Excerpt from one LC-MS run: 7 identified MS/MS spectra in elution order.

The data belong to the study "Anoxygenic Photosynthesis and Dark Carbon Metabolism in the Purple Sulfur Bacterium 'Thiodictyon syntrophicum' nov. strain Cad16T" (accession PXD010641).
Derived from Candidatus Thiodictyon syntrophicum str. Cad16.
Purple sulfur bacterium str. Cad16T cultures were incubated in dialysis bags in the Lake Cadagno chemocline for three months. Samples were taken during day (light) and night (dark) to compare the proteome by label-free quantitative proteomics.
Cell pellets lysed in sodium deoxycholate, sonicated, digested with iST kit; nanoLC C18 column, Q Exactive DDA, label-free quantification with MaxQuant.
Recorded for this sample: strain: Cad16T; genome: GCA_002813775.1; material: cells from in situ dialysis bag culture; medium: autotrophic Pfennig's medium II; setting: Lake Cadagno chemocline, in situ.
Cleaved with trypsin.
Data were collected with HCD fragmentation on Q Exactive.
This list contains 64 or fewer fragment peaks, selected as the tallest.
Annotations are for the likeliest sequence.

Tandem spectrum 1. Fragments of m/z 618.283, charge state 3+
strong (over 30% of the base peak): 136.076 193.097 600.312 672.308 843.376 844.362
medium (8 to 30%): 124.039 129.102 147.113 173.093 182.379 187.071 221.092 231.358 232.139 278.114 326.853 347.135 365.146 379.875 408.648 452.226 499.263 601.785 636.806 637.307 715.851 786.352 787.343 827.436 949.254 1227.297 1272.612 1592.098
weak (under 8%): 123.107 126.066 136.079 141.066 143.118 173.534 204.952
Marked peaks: 129.10 -> y1-H2O+, 136.08 -> imm. Y, 147.11 -> y1+, 173.09 -> y3-NH3++, 187.07 -> int GE, 193.10 -> a2+, 221.09 -> b2+, 278.11 -> b3+, 499.26 -> y4+, 600.31 -> y5+, 636.81 -> y12++, 637.31 -> y12++ isotope, 827.44 -> y7+, 1272.61 -> y12+
Leading candidate: GYGM[Oxidation]GVAGEGMNITHSQK (confidence 90%)
Elemental formula: C76H121N23O27S2
Calculated monoisotopic mass: 1851.8244 Da
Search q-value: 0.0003
Order not fixed by the main ion series: G1-Y2, M4-V6, A7-M11, N12-I13, H15-Q17

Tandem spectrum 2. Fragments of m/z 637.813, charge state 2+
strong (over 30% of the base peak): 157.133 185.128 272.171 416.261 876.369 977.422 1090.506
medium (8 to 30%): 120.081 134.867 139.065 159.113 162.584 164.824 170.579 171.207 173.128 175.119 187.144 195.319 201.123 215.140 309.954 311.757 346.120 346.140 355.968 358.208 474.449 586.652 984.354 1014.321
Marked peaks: 157.13 -> a2+, 175.12 -> y1+, 185.13 -> b2+, 187.14 -> int LT-CO, 215.14 -> int LT, 416.26 -> y4+, 876.37 -> y8+, 977.42 -> y9+, 1090.51 -> y10+
Leading candidate: AILTDDDDAAVR (confidence 90%)
Elemental formula: C52H87N15O22
Calculated monoisotopic mass: 1273.6150 Da
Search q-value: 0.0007
Order not fixed by the main ion series: A1-I2, A9-V11

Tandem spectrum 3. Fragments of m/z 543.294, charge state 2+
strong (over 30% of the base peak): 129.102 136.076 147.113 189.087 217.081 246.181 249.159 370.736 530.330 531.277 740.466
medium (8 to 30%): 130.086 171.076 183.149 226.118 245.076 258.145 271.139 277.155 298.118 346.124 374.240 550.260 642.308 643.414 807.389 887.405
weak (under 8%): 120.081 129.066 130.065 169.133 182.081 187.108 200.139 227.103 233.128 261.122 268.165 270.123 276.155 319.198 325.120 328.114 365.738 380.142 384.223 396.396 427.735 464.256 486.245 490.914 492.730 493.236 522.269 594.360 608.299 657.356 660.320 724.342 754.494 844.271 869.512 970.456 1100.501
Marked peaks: 129.10 -> y1-H2O+, 130.09 -> y1-NH3+, 147.11 -> y1+, 189.09 -> a2+, 217.08 -> b2+, 227.10 -> int EP, 245.08 -> int DE, 268.17 -> int PIG, 271.14 -> int GVN, 328.11 -> b3-H2O+, 346.12 -> b3+, 370.74 -> y7++, 374.24 -> y3+, 384.22 -> int IGVN, 530.33 -> y5+, 594.36 -> int PIGVNI, 643.41 -> y6+, 740.47 -> y7+, 869.51 -> y8+
Leading candidate: TDEPIGVNIK (confidence 99%)
Elemental formula: C47H80N12O17
Calculated monoisotopic mass: 1084.5764 Da
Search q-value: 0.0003
Order not fixed by the main ion series: T1-D2, G6-V7, N8-I9

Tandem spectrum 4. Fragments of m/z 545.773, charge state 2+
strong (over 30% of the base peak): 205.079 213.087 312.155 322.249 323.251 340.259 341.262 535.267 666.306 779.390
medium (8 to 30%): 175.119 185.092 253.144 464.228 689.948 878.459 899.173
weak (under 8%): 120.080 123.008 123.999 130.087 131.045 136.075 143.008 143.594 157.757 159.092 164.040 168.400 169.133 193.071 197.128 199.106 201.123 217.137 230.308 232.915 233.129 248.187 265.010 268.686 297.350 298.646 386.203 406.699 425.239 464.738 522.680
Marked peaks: 169.13 -> int PV-CO, 175.12 -> y1+, 185.09 -> a2+, 197.13 -> int PV, 213.09 -> b2+, 312.16 -> b3+, 425.24 -> b4+, 464.23 -> y4+, 535.27 -> y5+, 666.31 -> y6+, 779.39 -> y7+, 878.46 -> y8+
Leading candidate: DPVLMASAMR (confidence 99%)
Elemental formula: C45H79N13O14S2
Calculated monoisotopic mass: 1089.5311 Da
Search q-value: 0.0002
Order not fixed by the main ion series: D1-P2, S7-M9

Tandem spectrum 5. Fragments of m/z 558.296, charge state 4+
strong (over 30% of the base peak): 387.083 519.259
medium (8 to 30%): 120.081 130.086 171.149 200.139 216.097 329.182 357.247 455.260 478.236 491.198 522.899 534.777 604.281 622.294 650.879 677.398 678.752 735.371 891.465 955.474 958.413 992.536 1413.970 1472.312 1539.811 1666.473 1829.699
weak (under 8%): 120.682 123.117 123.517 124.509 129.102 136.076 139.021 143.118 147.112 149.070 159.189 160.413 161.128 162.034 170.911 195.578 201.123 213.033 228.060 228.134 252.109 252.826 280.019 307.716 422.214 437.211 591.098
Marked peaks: 129.10 -> y1-H2O+, 130.09 -> y1-NH3+, 147.11 -> y1+, 329.18 -> int TNL, 437.21 -> int GELH, 455.26 -> y4-CH4SO+, 478.24 -> y8++, 491.20 -> b4-H2O+, 519.26 -> y4+, 534.78 -> y9++, 604.28 -> b5-H2O+, 622.29 -> b5+, 735.37 -> b6+, 891.47 -> y8-CH4SO+, 955.47 -> y8+
Leading candidate: EQHNLIVTNLIGELHPQM[Oxidation]K (confidence 90%)
Elemental formula: C97H160N28O30S
Calculated monoisotopic mass: 2229.1576 Da
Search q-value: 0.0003
Order not fixed by the main ion series: E1-L5, V7-L10, G12-H15, P16-M18

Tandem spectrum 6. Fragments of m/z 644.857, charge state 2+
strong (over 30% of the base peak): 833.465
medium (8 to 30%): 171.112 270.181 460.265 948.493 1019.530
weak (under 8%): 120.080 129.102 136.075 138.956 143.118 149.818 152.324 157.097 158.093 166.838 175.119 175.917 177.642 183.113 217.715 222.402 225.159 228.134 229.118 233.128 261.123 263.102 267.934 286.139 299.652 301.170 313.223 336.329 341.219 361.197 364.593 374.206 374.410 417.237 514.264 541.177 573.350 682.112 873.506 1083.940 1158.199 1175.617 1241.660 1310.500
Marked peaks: 129.10 -> int GV-CO, 136.08 -> imm. Y, 143.12 -> a2+, 157.10 -> int GV, 158.09 -> y1-NH3+, 171.11 -> b2+, 175.12 -> y1+, 228.13 -> int GVA, 233.13 -> int PY-CO, 261.12 -> int PY, 270.18 -> b3+, 286.14 -> int VAD, 313.22 -> a4+, 341.22 -> b4+, 361.20 -> y2+, 374.21 -> int PYI, 417.24 -> y6++, 460.27 -> y3+, 573.35 -> y4+, 833.47 -> y6+, 948.49 -> y7+, 1019.53 -> y8+, 1175.62 -> y10+
Leading candidate: LGVADPYIVWR (confidence 99%)
Elemental formula: C62H93N15O15
Calculated monoisotopic mass: 1287.6976 Da
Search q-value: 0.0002
Order not fixed by the main ion series: P6-Y7

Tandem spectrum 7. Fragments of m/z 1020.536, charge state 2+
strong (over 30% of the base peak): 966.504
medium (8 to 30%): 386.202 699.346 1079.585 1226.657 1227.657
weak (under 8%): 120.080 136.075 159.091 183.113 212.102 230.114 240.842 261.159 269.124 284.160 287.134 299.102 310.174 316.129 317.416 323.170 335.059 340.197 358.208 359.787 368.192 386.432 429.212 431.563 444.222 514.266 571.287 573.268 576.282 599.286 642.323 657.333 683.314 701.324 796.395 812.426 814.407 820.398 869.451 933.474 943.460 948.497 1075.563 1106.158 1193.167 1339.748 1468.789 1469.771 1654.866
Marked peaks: 120.08 -> imm. F, 136.08 -> imm. Y, 159.09 -> imm. W, 212.10 -> b3-H2O+, 230.11 -> b3+, 261.16 -> int LF, 269.12 -> b4-H2O+, 287.13 -> b4+, 310.17 -> y2+, 316.13 -> int WE, 358.21 -> a5+, 368.19 -> b5-H2O+, 386.20 -> b5+, 429.21 -> int WEL, 444.22 -> int TGVW, 514.27 -> y4+, 571.29 -> y5+, 576.28 -> int WELF, 642.32 -> y6+, 683.31 -> b7-H2O+, 699.35 -> y7+, 701.32 -> b7+, 796.40 -> b8-H2O+, 812.43 -> y8+, 814.41 -> b8+, 869.45 -> y9+, 943.46 -> b9-H2O+, 966.50 -> y10+, 1079.59 -> y11+, 1226.66 -> y12+, 1227.66 -> y12+ isotope, 1339.75 -> y13+, 1468.79 -> y14+, 1469.77 -> b15+, 1654.87 -> y15+
Leading candidate: GATGVWELFIPGIGAGGFYK (confidence 99%)
Elemental formula: C99H142N22O25
Calculated monoisotopic mass: 2039.0516 Da
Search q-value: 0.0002
Order not fixed by the main ion series: G1-T3, G17-F18, Y19-K20